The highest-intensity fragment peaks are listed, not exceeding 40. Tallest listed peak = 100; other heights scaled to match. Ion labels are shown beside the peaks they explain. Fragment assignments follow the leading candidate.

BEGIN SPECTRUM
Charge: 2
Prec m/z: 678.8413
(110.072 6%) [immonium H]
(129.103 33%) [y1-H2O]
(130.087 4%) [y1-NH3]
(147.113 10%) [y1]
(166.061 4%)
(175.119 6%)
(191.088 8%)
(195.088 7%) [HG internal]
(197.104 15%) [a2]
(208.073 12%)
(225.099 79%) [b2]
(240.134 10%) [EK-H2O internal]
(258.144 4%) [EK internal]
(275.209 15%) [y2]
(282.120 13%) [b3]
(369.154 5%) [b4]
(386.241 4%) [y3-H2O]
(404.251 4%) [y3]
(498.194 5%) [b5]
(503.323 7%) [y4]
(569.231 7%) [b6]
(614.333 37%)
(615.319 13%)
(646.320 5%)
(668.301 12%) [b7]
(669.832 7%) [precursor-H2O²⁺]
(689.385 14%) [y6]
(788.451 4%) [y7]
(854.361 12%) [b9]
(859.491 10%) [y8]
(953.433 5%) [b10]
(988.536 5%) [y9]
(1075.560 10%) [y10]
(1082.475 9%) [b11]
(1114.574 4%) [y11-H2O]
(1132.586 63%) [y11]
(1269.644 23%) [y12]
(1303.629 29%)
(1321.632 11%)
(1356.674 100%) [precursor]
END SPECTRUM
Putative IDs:
- SHGSEAVGEVEKK [almost certain, 99%]
Mods: none | Theoretical neutral mass: 1355.6681 Da | Matched intensity: 80% | Cleavages seen: 11 of 12 | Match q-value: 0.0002 | Source protein: Hypervirulence associated protein TUDOR domain-containing protein (SRIMR7_14905, A0ABY3Z0E9) | Organism: Streptomyces rimosus | Observed mass: 1355.668 Da | Residues whose order the peaks leave open: G8-E9

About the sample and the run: The sample derives from Streptomyces rimosus subsp. rimosus. Proteins were proteolysed with trypsin. Analysis was carried out on Q Exactive HF. Multiply charged fragments may be listed at their singly charged m/z, since the data were charge-deconvoluted.